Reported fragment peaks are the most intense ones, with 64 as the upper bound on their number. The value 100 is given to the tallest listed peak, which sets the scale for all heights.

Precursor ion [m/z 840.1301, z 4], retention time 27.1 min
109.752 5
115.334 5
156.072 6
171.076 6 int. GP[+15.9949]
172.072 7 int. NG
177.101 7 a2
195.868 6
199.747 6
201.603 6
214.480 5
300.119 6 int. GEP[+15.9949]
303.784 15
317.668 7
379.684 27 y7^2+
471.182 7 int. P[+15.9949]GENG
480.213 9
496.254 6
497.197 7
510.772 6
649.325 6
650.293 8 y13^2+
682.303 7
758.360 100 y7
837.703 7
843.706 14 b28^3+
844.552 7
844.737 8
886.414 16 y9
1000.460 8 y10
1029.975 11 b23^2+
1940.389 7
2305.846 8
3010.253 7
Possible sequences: {"GFSGLDGAKGDAGP[+15.9949]AGP[+15.9949]KGEP[+15.9949]GSP[+15.9949]GENGAP[+15.9949]GQMGPR": "30%", "GFSGLDGAKGDAGP[+15.9949]AGP[+15.9949]KGEP[+15.9949]GSP[+15.9949]GENGAPGQM[+15.9949]GPR": "5%"}
The site of the modification is ambiguous.

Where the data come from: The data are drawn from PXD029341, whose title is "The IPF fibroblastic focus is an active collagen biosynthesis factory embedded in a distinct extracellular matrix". Origin (species): Homo sapiens. Experimental condition: material: lung tissue, laser capture microdissected; clinical group: idiopathic pulmonary fibrosis. Digested with trypsin. Spectra from Q Exactive HF, fragmentation method HCD.